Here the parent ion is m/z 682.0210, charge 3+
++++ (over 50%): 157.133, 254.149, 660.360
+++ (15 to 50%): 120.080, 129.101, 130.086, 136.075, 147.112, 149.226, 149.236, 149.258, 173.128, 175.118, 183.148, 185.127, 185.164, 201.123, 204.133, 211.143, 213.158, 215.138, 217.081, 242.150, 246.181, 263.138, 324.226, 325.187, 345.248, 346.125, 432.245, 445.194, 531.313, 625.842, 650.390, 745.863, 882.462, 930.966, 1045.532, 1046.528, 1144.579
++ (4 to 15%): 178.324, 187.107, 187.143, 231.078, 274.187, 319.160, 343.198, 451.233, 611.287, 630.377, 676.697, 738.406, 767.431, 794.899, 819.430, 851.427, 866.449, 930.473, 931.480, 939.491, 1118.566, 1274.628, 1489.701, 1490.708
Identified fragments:
y1-H2O	129.101
y1-NH3	130.086
immonium Y	136.075
y1	147.112
a2	157.133
b2	185.127
y2-NH3	187.107
y2	204.133
b3	242.150
y3	319.160
b4-H2O	325.187
b4	343.198
SEE internal	346.125
y4	432.245
VSEE internal	445.194
y5	531.313
y6	630.377
y7	767.431
y14(2+)	794.899
y15(2+)	851.427
y8	882.462
y17(2+)	930.473
y17(2+) M+1	930.966
y9	1045.532
y9 M+1	1046.528
y10	1144.579
y13	1489.701
y13 M+1	1490.708
Matches: {"AIGTLVSEEVYN[Deamidated]HVVLDGK": "99%"}
Calculated mass: 2043.0524 Da
Bond coverage: 15 of 18
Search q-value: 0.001
Observed mass: 2043.041 Da
Residues the ladder does not order: A1-I2, S7-E9

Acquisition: The sample under study is from Methanococcus maripaludis. Sample details: material: Strep-Tactin affinity-purified protein complexes. The digesting enzyme was trypsin. Run on Orbitrap Fusion Lumos.